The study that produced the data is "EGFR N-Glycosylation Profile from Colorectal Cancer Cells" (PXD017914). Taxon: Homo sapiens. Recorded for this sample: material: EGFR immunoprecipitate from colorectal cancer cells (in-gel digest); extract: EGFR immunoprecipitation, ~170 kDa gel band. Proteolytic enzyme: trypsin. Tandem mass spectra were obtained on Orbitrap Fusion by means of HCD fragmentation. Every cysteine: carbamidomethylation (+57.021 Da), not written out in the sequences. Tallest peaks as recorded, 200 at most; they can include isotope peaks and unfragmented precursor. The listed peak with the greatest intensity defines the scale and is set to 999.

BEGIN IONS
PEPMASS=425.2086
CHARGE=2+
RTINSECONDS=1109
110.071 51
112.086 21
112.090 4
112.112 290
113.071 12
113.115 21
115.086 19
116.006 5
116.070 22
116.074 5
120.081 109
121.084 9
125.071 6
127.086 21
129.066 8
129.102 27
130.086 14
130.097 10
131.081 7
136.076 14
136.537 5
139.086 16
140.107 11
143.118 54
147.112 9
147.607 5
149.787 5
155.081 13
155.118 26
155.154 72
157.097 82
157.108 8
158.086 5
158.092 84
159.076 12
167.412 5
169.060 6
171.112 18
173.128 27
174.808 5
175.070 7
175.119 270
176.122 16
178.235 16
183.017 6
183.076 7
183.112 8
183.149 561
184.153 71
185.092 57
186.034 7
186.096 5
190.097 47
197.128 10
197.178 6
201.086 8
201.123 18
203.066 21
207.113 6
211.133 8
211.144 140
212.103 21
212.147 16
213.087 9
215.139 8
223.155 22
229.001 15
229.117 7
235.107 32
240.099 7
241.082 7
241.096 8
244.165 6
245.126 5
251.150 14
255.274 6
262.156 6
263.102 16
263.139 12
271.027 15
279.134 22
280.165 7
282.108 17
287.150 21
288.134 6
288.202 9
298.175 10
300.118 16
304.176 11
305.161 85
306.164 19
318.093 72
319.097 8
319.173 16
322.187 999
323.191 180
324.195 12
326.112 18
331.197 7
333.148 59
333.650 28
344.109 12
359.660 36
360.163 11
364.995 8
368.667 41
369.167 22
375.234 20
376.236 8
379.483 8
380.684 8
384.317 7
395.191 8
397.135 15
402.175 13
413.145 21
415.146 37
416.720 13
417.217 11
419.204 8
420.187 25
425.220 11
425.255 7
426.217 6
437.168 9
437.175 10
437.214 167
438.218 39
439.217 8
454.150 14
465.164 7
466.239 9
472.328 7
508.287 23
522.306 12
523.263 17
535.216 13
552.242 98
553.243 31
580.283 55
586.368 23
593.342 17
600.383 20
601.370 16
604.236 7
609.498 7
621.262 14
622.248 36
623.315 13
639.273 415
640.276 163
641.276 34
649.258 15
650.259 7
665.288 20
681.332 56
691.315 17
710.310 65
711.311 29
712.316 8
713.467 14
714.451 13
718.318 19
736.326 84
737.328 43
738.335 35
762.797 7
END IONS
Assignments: 112.09 -> imm(R-NH3), 112.11 -> a1, 113.12 -> a1 iso1, 120.08 -> imm(F), 121.08 -> imm(F) iso1, 131.08 -> int. AS-CO, 140.11 -> b1, 157.11 -> y1-H2O, 158.09 -> y1-NH3, 159.08 -> int. AS, 175.07 -> int. SD-CO, 175.12 -> y1, 176.12 -> y1 iso1, 183.15 -> a2, 184.15 -> a2 iso1, 203.07 -> int. SD, 211.14 -> b2, 212.15 -> b2 iso1, 235.11 -> int. DF-CO, 263.10 -> int. DF, 280.17 -> b3-H2O, 298.18 -> b3, 304.18 -> y2-H2O, 305.16 -> y2-NH3, 306.16 -> y2-NH3 iso1, 318.09 -> int. SDD, 319.10 -> int. SDD iso1, 322.19 -> y2, 323.19 -> y2 iso1, 324.20 -> y2 iso2, 395.19 -> b4-H2O, 419.20 -> y3-H2O, 420.19 -> y3-NH3, 437.21 -> y3, 438.22 -> y3 iso1, 439.22 -> y3 iso2, 465.16 -> int. SDDF, 535.22 -> y4-NH3, 552.24 -> y4, 553.24 -> y4 iso1, 621.26 -> y5-H2O, 622.25 -> y5-NH3, 639.27 -> y5, 640.28 -> y5 iso1, 641.28 -> y5 iso2, 710.31 -> y6, 711.31 -> y6 iso1, 712.32 -> y6 iso2
Assignment: (+26)-LASDDFR
Probability: 70%